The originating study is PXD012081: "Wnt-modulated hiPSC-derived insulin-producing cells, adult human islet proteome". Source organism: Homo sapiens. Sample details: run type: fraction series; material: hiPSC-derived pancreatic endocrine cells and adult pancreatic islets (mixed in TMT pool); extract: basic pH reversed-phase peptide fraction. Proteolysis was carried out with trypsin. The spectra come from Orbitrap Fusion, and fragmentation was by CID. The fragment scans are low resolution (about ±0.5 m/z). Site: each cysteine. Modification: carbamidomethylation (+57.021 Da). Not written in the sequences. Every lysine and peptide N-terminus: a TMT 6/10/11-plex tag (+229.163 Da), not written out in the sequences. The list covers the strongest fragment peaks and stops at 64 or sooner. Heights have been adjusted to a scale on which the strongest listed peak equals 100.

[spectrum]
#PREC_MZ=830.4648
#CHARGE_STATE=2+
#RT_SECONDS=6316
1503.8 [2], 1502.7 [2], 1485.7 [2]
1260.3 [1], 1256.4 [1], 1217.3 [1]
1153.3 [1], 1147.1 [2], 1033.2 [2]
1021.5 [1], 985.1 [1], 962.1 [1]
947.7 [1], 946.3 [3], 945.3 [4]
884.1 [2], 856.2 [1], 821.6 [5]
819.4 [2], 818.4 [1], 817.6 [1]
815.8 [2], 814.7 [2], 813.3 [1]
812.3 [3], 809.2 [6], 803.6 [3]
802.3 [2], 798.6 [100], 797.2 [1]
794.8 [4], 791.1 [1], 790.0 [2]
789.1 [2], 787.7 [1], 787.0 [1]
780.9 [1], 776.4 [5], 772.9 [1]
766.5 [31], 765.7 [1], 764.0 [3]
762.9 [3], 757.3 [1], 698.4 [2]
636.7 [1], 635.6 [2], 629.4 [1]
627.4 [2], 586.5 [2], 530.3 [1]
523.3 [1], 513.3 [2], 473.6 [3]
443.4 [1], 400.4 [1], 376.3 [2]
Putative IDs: {"NVSVM[Oxidation]TM[Oxidation]IFK": "firm"}
PTMs: oxidation on M5 and oxidation on M7; Elemental formula: C68[13C]8H128N14[15N]2O20S2; Error: +0.6 ppm; Bond coverage: 1 of 9; Protein match: Translation initiation factor eIF2B subunit epsilon (EIF2B5, Q13144); Location: 177-186; Measured neutral mass: 1658.915 Da
Assigned peaks:
766.5: y4-17
776.4: b5
821.6: precursor-18^2+